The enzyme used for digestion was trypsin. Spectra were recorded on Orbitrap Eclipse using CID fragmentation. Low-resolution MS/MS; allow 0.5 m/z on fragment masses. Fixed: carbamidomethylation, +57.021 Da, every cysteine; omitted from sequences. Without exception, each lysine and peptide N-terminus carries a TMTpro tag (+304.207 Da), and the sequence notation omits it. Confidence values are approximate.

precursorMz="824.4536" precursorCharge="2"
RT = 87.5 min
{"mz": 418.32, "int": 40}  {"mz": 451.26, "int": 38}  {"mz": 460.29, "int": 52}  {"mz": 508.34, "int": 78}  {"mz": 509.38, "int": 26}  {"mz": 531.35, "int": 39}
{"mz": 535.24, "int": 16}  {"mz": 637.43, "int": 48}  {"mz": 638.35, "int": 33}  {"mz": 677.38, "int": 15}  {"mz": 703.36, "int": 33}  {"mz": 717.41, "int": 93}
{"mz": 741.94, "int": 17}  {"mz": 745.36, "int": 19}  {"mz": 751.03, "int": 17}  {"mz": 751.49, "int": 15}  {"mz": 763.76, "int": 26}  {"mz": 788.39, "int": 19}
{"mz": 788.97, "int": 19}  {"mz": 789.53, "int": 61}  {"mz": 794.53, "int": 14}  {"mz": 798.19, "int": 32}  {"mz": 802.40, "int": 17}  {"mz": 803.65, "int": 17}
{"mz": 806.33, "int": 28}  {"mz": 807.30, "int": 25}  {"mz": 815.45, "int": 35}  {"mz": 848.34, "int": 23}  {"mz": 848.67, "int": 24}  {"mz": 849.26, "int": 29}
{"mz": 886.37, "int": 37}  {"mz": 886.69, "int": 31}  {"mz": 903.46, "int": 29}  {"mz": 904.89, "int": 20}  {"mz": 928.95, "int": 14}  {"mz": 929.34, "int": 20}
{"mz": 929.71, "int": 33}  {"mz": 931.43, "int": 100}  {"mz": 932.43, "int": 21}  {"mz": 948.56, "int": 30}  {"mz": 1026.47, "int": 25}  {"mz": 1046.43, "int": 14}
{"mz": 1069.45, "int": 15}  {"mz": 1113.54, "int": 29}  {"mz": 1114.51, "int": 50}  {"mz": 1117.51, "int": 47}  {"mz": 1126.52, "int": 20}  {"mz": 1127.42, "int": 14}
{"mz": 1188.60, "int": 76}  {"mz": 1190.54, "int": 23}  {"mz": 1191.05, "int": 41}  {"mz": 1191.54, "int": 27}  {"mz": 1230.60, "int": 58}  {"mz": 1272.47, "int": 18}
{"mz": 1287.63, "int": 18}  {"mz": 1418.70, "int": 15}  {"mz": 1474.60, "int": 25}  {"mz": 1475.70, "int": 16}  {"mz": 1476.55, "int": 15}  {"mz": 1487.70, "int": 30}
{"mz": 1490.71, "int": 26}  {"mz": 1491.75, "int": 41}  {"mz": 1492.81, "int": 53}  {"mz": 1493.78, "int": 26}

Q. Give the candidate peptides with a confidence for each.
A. LIADGELGDVWR (prob. 0.99)

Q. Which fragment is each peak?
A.
y3: 460.29
y6: 745.36
y8: 931.43
y9: 1046.43
y10: 1117.51
y11: 1230.60
b1: 418.32
b2: 531.35
b4: 717.41
b6: 903.46
b9: 1188.60
b10: 1287.63
prec-H2O²⁺: 815.45
y8+i: 932.43